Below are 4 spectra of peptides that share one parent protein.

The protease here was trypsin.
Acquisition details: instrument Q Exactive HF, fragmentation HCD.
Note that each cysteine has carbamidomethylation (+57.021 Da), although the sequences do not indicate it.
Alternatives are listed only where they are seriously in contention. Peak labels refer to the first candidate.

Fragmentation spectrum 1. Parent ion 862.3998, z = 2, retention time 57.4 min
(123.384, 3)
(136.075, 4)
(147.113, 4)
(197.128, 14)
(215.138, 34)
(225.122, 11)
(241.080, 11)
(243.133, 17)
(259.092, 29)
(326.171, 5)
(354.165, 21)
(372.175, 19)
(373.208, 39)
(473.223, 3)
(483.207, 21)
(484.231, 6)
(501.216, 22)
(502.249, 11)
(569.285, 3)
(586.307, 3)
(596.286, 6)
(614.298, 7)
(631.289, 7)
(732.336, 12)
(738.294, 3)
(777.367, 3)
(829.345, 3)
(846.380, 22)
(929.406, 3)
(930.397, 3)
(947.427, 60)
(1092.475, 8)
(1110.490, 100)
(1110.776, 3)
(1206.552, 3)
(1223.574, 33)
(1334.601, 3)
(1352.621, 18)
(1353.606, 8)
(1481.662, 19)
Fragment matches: 147.11 = y1 +K, 373.21 = y3 +PE, 502.25 = y4 +E, 631.29 = y5 +E, 732.34 = y6 +T, 846.38 = y7 +N, 947.43 = y8 +T, 1110.49 = y9 +Y, 1223.57 = y10 +L, 1352.62 = y11 +E, 1481.66 = y12 +E, 243.13 = b2 +EI, 372.18 = b3 +E, 501.22 = b4 +E, 614.30 = b5 +L, 777.37 = b6 +Y, 484.23 = y4-H2O, 829.35 = y7-NH3, 929.41 = y8-H2O, 930.40 = y8-NH3, 1092.48 = y9-H2O, 1206.55 = y10-NH3, 1334.60 = y11-H2O, 225.12 = b2-H2O, 354.17 = b3-H2O, 483.21 = b4-H2O, 596.29 = b5-H2O, 215.14 = a2, 473.22 = a4, 586.31 = a5, 241.08 = int EE-H2O, 259.09 = int EE, 136.08 = imm(Y)
Suggested sequence: EIEELYTNTEEPEK
Chance of being right: 0.99

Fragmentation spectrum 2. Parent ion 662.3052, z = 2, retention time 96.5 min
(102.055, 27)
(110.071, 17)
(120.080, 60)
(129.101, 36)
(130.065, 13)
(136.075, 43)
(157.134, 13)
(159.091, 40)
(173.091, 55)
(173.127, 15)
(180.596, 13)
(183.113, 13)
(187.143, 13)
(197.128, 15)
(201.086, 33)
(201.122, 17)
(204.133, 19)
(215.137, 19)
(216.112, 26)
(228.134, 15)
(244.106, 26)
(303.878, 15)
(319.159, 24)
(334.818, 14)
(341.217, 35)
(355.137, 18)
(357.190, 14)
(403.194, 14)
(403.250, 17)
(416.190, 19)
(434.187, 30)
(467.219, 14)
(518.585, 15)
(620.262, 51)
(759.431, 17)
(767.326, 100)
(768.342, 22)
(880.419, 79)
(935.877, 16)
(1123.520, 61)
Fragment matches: 204.13 = y2 +GK, 319.16 = y3 +D, 434.19 = y4 +D, 620.26 = y5 +W, 767.33 = y6 +F, 880.42 = y7 +L, 1123.52 = y9 +GW, 201.09 = b2 +AE, 129.10 = y1-H2O, 173.09 = a2, 216.11 = int GW-CO, 244.11 = int GW, 357.19 = int GWL, 102.06 = imm(E), 120.08 = imm(F), 159.09 = imm(W)
Suggested sequence: AEGWLFWDDGK
Chance of being right: 0.99

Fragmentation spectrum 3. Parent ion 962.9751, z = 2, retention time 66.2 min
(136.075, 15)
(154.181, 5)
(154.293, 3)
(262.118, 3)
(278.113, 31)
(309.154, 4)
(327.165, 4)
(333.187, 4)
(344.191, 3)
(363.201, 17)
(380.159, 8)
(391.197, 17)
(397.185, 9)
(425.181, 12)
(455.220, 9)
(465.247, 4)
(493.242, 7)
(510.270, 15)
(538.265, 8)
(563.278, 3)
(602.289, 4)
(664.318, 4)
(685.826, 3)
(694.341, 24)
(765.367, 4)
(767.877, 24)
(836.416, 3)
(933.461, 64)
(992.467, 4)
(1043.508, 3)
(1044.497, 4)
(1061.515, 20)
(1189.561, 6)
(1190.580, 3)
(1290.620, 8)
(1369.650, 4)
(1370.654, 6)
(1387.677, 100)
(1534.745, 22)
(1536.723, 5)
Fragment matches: 333.19 = y3 +ASR, 563.28 = y5 +TE, 664.32 = y6 +T, 765.37 = y7 +T, 836.42 = y8 +A, 933.46 = y9 +P, 1061.52 = y10 +Q, 1290.62 = y12 +TQ, 1387.68 = y13 +P, 694.34 = y13^2+, 1534.75 = y14 +F, 767.88 = y14^2+, 278.11 = b3 +GGY, 391.20 = b4 +I, 538.27 = b5 +F, 1043.51 = y10-H2O, 1044.50 = y10-NH3, 1369.65 = y13-H2O, 1370.65 = y13-NH3, 685.83 = y13-NH3^2+, 363.20 = a4, 510.27 = a5, 309.15 = int PTQ-H2O, 327.17 = int PTQ, 455.22 = int PTQQ, 136.08 = imm(Y)
Suggested sequence: GGYIFPTQQPATTTEASR
Chance of being right: 0.99

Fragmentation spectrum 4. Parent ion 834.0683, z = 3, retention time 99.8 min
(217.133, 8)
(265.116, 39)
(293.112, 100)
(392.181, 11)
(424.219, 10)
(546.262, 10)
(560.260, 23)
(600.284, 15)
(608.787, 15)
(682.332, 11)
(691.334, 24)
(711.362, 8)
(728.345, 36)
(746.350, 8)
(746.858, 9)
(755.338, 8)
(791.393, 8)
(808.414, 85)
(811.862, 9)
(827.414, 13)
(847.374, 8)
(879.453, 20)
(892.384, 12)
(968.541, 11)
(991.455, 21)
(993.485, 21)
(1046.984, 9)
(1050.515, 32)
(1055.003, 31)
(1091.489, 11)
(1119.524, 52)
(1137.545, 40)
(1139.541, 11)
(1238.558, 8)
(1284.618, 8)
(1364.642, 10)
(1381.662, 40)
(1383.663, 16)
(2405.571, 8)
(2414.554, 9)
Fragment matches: 424.22 = y3 +NYK, 711.36 = y6 +SSL, 808.41 = y7 +P, 879.45 = y8 +A, 993.49 = y9 +N, 1050.52 = y10 +G, 1137.55 = y11 +S, 1284.62 = y12 +F, 1381.66 = y13 +P, 691.33 = y13^2+, 1055.00 = y19^2+, 293.11 = b2 +YE, 392.18 = b3 +V, 755.34 = b6 +PHE, 892.38 = b7 +H, 991.46 = b8 +V, 1119.52 = b9 +Q, 560.26 = b9^2+, 608.79 = b10^2+ +P, 791.39 = y7-NH3, 1364.64 = y13-NH3, 746.35 = y14-H2O^2+, 746.86 = y14-NH3^2+, 265.12 = a2, 600.28 = int PHEHV, 728.35 = int PHEHVQ
Suggested sequence: YEVPHEHVQPFSGNAPSSLNYK
Chance of being right: 0.99

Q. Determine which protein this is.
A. Sucrase-isomaltase, intestinal (Mgam, A0A571BF69, Mus musculus).